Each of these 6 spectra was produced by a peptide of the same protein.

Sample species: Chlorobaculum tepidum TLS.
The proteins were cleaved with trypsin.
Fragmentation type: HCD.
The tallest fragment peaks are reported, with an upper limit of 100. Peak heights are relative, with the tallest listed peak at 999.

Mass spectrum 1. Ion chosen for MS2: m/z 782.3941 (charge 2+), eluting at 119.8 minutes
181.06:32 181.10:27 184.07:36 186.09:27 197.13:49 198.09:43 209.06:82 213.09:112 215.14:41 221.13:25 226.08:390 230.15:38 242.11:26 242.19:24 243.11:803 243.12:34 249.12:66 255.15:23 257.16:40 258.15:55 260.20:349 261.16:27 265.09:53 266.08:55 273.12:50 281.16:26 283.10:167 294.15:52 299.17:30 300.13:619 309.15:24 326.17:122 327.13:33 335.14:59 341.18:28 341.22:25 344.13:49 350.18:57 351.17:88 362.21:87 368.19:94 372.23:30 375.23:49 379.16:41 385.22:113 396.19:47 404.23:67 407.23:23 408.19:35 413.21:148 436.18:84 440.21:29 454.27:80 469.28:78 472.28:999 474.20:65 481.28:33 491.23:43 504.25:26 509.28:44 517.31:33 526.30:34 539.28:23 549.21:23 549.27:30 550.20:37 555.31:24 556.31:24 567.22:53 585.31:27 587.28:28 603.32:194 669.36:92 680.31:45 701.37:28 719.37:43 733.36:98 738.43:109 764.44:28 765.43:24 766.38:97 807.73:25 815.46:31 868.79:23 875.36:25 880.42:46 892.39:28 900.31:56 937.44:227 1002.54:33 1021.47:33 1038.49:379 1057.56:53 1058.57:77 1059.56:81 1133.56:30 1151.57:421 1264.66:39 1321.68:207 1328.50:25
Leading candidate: NQGIITGNYMPDLK
ID confidence: confident
Close rivals: none
Peak annotations: 260.20: y2 +LK | 375.23: y3 +D | 472.28: y4 +P | 603.32: y5 +M | 766.38: y6 +Y | 880.42: y7 +N | 937.44: y8 +G | 1038.49: y9 +T | 1151.57: y10 +I | 1264.66: y11 +I | 1321.68: y12 +G | 243.11: b2 +NQ | 300.13: b3 +G | 413.21: b4 +I | 526.30: b5 +I | 242.19: y2-H2O | 454.27: y4-H2O | 585.31: y5-H2O | 1021.47: y9-NH3 | 1133.56: y10-H2O | 226.08: b2-NH3 | 283.10: b3-NH3 | 396.19: b4-NH3 | 509.28: b5-NH3 | 385.22: a4 | 186.09: internal QG | 197.13: internal IT-H2O | 213.09: internal PD | 215.14: internal IT | 273.12: internal TGN | 299.17: internal QGI | 326.17: internal PDL | 335.14: internal GNY | 344.13: internal MPD | 436.18: internal TGNY

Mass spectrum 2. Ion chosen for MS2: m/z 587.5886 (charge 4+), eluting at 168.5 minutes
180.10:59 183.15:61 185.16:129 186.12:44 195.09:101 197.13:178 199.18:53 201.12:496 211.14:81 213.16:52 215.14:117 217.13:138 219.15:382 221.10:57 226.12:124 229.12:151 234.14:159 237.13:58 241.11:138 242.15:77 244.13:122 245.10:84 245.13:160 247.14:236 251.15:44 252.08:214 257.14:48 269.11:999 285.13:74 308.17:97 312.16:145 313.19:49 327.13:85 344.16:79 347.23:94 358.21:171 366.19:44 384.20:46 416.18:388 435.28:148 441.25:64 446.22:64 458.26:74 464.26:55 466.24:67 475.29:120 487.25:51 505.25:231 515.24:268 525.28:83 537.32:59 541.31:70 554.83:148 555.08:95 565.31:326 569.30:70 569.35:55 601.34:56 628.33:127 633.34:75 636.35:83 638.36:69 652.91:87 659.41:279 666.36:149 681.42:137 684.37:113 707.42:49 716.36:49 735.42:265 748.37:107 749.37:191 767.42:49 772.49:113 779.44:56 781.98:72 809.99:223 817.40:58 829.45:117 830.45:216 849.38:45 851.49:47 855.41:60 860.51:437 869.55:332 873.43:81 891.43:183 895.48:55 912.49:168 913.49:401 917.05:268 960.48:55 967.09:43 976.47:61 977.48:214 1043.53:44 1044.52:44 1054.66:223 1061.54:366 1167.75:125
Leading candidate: MHFVITGSLGHIGKPLAIQLSK
ID confidence: confident
Close rivals: none
Peak annotations: 234.14: y2 +SK | 347.23: y3 +L | 475.29: y4 +Q | 659.41: y6 +AI | 772.49: y7 +L | 869.55: y8 +P | 435.28: y8 2+ | 1054.66: y10 +GK | 1167.75: y11 +I | 652.91: y12 2+ +H | 681.42: y13 2+ +G | 809.99: y16 2+ +GSL | 860.51: y17 2+ +T | 917.05: y18 2+ +I | 554.83: y21 4+ +HFV | 269.11: b2 +MH | 416.18: b3 +F | 515.24: b4 +V | 628.33: b5 +I | 873.43: b8 +TGS | 1043.53: b10 +LG | 458.26: y4-NH3 | 855.41: b8-H2O | 241.11: a2 | 487.25: a4 | 308.17: internal LGH | 313.19: internal AIQ | 384.20: internal HFV | 555.08: y21 4+ M+1

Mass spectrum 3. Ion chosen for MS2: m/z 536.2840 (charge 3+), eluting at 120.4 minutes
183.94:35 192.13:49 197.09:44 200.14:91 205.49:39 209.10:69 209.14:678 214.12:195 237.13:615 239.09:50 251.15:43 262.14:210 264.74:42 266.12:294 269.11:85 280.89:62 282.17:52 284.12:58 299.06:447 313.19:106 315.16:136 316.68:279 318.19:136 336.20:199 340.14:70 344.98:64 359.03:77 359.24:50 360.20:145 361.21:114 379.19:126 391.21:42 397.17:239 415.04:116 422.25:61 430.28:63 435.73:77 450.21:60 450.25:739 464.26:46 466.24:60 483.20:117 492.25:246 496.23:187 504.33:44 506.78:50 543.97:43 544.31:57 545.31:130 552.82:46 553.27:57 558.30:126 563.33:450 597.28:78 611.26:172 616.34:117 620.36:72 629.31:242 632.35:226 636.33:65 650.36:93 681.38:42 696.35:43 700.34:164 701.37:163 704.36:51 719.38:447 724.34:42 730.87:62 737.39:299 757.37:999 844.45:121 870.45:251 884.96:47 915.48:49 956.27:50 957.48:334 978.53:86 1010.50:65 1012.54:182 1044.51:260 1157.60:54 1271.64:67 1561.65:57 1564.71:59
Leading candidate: HVVNLSSIGAHMVDK
ID confidence: confident
Close rivals: none
Peak annotations: 262.14: y2 +DK | 361.21: y3 +V | 492.25: y4 +M | 629.31: y5 +H | 315.16: y5 2+ | 700.34: y6 +A | 757.37: y7 +G | 379.19: y7 2+ | 870.45: y8 +I | 435.73: y8 2+ | 957.48: y9 +S | 1044.51: y10 +S | 1157.60: y11 +L | 1271.64: y12 +N | 636.33: y12 2+ | 237.13: b2 +HV | 336.20: b3 +V | 450.25: b4 +N | 563.33: b5 +L | 282.17: b5 2+ | 650.36: b6 +S | 737.39: b7 +S | 978.53: b10 +IGA | 558.30: b11 2+ +H | 730.87: b14 2+ +MVD | 318.19: b3-H2O | 632.35: b6-H2O | 316.68: b6-H2O 2+ | 719.38: b7-H2O | 360.20: b7-H2O 2+ | 209.14: a2 | 422.25: a4 | 209.10: internal AH | 214.12: internal VN | 266.12: internal GAH | 269.11: internal HM | 313.19: internal VVN | 340.14: internal AHM | 397.17: internal GAHM | 483.20: internal HMVD
Further peaks fit a co-eluting peptide: M[+15.9949]VLVHPADIADIAAR, 3+, precursor 536.62. Ions: 430.28: y4 | 545.31: y5 | 616.34: y6 | 844.45: y8 | 915.48: y9 | 1012.54: y10

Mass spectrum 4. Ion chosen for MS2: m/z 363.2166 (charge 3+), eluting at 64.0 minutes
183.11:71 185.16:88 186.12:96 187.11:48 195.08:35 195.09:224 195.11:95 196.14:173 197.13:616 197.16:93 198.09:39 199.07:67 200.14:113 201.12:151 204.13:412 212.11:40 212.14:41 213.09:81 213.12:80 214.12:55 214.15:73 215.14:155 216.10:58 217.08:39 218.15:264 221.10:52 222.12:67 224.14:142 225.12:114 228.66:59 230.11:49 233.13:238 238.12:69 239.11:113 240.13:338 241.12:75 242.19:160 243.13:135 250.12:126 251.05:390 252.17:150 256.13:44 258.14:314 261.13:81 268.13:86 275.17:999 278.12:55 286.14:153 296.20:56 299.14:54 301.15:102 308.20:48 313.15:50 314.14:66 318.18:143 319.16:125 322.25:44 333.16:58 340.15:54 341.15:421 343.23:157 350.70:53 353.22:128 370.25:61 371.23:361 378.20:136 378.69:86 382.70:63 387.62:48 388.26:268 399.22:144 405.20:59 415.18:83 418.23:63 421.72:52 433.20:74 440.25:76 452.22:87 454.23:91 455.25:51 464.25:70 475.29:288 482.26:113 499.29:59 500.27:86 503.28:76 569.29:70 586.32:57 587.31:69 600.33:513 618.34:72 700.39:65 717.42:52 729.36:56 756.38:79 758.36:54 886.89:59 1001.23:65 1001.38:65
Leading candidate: IKEIESIGAK
ID confidence: confident
Close rivals: none
Peak annotations: 218.15: y2 +AK | 275.17: y3 +G | 388.26: y4 +I | 475.29: y5 +S | 717.42: y7 +IE | 242.19: b2 +IK | 371.23: b3 +E | 700.39: b6 +IES | 350.70: b6 2+ | 200.14: y2-H2O | 201.12: y2-NH3 | 258.14: y3-NH3 | 370.25: y4-H2O | 586.32: y6-H2O | 587.31: y6-NH3 | 353.22: b3-H2O | 343.23: a3 | 500.27: internal KEIE

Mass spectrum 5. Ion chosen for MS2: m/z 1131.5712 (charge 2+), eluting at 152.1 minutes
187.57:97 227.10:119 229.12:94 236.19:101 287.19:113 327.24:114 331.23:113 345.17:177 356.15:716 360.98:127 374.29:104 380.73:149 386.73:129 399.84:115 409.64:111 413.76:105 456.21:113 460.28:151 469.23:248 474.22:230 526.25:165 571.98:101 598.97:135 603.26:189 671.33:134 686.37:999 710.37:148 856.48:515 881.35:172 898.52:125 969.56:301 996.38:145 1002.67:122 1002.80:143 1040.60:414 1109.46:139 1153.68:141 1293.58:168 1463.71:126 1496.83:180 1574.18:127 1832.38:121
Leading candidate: TDKEEYDDLIAIGLPEEIAK
ID confidence: confident
Close rivals: none
Peak annotations: 331.23: y3 +IAK | 460.28: y4 +E | 686.37: y6 +PE | 856.48: y8 +GL | 969.56: y9 +I | 1040.60: y10 +A | 1153.68: y11 +I | 1496.83: y14 +DDL | 345.17: b3 +TDK | 474.22: b4 +E | 603.26: b5 +E | 881.35: b7 +YD | 996.38: b8 +D | 1109.46: b9 +L | 1293.58: b11 +IA | 456.21: b4-H2O | 227.10: internal PE | 229.12: internal DL | 356.15: internal PEE | 469.23: internal LPEE

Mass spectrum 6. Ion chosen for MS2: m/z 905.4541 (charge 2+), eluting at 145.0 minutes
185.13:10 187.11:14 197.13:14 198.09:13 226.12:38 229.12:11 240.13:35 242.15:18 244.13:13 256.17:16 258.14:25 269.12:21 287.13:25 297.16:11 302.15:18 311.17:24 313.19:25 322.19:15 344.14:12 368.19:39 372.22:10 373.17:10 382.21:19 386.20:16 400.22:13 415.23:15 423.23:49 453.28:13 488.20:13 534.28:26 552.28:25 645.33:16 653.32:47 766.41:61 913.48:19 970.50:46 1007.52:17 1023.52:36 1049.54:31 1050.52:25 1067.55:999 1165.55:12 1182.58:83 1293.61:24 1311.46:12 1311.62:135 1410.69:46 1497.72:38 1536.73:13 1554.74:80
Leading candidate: AAIGSVEDPGFLTETFR
ID confidence: confident
Close rivals: none
Peak annotations: 322.19: y2 +FR | 423.23: y3 +T | 552.28: y4 +E | 653.32: y5 +T | 766.41: y6 +L | 913.48: y7 +F | 970.50: y8 +G | 1067.55: y9 +P | 534.28: y9 2+ | 1182.58: y10 +D | 1311.62: y11 +E | 1410.69: y12 +V | 1497.72: y13 +S | 1554.74: y14 +G | 256.17: b3 +AAI | 313.19: b4 +G | 400.22: b5 +S | 1049.54: y9-H2O | 1050.52: y9-NH3 | 1165.55: y10-NH3 | 1293.61: y11-H2O | 1536.73: y14-H2O | 382.21: b5-H2O | 372.22: a5 | 185.13: internal AI | 187.11: internal SV | 226.12: internal GSV-H2O | 229.12: internal VE | 240.13: internal IGS-H2O | 242.15: internal AIG | 244.13: internal GSV | 258.14: internal IGS | 302.15: internal PGF | 344.14: internal VED | 373.17: internal GSVE | 415.23: internal PGFL | 645.33: internal PGFLTE

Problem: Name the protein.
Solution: NmrA-like domain-containing protein (CT1084, Q8KDG6).

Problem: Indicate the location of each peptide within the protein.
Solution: MHFVITGSLGHIGKPLAIQLSK (1-22), IKEIESIGAK (37-46), AAIGSVEDPGFLTETFR (47-63), HVVNLSSIGAHMVDK (103-117), NQGIITGNYMPDLK (160-173), TDKEEYDDLIAIGLPEEIAK (232-251).

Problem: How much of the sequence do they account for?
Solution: Together they cover 98 out of 295 residues (33%).